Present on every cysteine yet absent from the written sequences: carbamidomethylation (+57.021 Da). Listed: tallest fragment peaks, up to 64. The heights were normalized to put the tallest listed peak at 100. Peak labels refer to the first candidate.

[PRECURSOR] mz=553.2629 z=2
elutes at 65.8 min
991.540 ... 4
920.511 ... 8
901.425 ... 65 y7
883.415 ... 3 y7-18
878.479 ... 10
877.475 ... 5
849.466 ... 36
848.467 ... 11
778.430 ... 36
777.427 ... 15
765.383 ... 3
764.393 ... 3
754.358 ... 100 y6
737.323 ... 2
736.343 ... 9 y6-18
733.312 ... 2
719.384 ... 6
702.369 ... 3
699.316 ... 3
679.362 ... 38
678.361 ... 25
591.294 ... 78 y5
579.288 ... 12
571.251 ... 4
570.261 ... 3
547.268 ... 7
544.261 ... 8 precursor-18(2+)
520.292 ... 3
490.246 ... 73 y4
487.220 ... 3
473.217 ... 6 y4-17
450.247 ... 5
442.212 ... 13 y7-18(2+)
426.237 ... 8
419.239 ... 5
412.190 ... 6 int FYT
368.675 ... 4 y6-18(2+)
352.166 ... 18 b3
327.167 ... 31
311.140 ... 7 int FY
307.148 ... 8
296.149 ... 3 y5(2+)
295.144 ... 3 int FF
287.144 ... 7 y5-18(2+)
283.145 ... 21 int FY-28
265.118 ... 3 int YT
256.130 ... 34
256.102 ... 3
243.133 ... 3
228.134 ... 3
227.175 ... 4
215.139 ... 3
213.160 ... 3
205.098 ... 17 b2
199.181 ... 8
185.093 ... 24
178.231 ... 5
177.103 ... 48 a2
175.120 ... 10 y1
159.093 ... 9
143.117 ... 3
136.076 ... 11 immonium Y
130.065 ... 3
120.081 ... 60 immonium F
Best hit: GFFYTPMSR, 0.99
PTMs: none; Molecular formula: C52H72N12O13S; Precursor error: +4.5 ppm; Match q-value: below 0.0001; Stretches of unproven order: G1-F2, P6-S8

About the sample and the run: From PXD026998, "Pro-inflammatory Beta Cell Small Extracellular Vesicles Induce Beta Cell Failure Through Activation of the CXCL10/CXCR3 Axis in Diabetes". The sample is from Mus musculus. Sample details: strain: MIN6; material: small extracellular vesicles from beta cells. Proteolysis was carried out with trypsin. Fragmentation was carried out by HCD, with Orbitrap Fusion Lumos as the instrument.